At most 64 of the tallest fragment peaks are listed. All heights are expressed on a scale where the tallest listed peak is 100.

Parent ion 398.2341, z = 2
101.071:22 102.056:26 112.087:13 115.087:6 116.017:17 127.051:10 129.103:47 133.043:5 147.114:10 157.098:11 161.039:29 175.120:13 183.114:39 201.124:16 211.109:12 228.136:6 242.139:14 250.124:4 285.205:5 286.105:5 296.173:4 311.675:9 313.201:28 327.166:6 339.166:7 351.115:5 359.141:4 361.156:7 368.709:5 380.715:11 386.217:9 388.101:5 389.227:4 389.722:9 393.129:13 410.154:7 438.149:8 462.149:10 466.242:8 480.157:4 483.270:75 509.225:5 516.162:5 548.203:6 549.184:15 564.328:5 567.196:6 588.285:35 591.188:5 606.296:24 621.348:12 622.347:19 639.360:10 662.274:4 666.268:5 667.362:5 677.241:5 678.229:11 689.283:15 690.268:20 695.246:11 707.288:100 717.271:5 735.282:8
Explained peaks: y1+ +R (175.12); y4+ +PGG (386.22); y5+ +P (483.27); y5++ (242.14); b2+ +GV (157.10); b3+ +R (313.20); b6+ +PPG (564.33); b7+ +G (621.35); y5-NH3+ (466.24); y6-NH3+ (622.35); y6-NH3++ (311.68); b3-NH3+ (296.17); a2+ (129.10); a3+ (285.21); parent-H2O++ (389.23); parent-NH3++ (389.72); Imm-R-NH3 (112.09)
Possible peptides:
1) GVRPPGGR (95%)
Molecular formula: C33H58N14O9; Theoretical neutral mass: 794.4511 Da; Mass error: +3.2 ppm; Intensity explained: 32%; Cleavages seen: 5 of 7; Source protein: Stage 0 sporulation protein A homolog (SAMN02745219_00660, A0A1M6CG43); Protein positions: 130-137; Precursor neutral mass: 794.454 Da; Order not shown by the fragments: G1-V2, P5-G6

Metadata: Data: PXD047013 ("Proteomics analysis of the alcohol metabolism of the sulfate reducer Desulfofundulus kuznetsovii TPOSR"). Sampled organism(s): Desulfofundulus sp. TPOSR. Sample details: strain: TPOSR (DSM 110707); genome: GCF_011393055.1; material: cells; treatment: lactate (20 mM) as electron donor; time: mid-exponential phase. Digestion protease: trypsin. Instrument used: Orbitrap Exploris 480. Fragmentation used: HCD.